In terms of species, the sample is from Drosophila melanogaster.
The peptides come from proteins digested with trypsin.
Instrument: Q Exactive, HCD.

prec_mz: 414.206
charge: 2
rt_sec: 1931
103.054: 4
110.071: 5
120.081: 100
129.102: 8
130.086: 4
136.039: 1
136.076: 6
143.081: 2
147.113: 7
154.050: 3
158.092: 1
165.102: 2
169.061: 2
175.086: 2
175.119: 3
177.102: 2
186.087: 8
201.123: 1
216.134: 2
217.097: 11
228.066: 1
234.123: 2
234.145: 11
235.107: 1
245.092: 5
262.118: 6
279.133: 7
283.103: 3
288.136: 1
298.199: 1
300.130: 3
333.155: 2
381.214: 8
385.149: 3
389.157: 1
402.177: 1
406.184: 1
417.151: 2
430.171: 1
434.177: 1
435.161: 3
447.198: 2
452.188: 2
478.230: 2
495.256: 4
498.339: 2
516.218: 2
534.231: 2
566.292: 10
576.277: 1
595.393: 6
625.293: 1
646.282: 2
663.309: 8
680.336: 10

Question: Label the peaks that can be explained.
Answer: 120.08 [imm F], 129.10 [y1-H2O], 130.09 [y1-NH3], 147.11 [y1], 158.09 [internal-NA-CO], 186.09 [internal-NA], 216.13 [y2-H2O], 217.10 [internal-FS-H2O], 234.12 [a2], 234.15 [y2], 235.11 [internal-FS], 245.09 [b2-NH3], 262.12 [b2], 300.13 [internal-NAN], 333.16 [b3], 381.21 [y3], 430.17 [b4-NH3], 447.20 [b4], 478.23 [y4-NH3], 495.26 [y4], 566.29 [y5], 663.31 [y6-NH3], 680.34 [y6]

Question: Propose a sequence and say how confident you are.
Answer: FNANFSK (0.99)

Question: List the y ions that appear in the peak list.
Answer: y1, y2, y3, y4, y5 and y6.

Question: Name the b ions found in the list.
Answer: b2, b3 and b4.